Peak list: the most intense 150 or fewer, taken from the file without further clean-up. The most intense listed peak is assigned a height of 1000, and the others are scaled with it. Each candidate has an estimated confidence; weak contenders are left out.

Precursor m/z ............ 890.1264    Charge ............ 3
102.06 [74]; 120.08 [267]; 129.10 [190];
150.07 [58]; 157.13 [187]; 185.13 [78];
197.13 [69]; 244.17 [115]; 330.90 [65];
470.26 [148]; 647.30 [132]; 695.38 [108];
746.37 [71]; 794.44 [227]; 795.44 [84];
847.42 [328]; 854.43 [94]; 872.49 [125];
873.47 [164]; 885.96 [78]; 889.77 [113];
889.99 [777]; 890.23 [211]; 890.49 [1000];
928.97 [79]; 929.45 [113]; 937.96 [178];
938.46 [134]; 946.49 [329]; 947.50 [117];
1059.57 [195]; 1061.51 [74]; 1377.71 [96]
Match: LAGGEPVAVPSSPENGFLVTVEDLDR
Assignment confidence: 0.90
Modifications: none; Chemical formula: C117H186N30O41; Matched intensity: 50%; Bond coverage: 9 of 25; From protein: Aminotransferase (C3Y92_19775, A0A4P6HQE7); Position in protein: 133-158
Fragment annotation:
mz,ion
102.06,E immonium
120.08,F immonium
157.13,a2
185.13,b2
197.13,internal PV
647.30,y5
695.38,b8
746.37,y6
794.44,b9
795.44,b9 M+1
847.42,y7
873.47,b10-H2O
928.97,y17-H2O²⁺
929.45,y8-NH3
937.96,y17²⁺
938.46,y17²⁺ M+1
946.49,y8
947.50,y8 M+1
1059.57,y9
1377.71,y12

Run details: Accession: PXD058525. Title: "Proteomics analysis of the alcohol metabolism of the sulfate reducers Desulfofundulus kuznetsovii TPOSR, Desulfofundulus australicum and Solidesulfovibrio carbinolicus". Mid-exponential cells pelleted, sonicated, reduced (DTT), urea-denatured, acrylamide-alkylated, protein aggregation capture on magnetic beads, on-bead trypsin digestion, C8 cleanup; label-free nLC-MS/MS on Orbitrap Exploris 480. Protein cleavage by trypsin. Fragmentation by HCD; spectra measured on Orbitrap Exploris 480.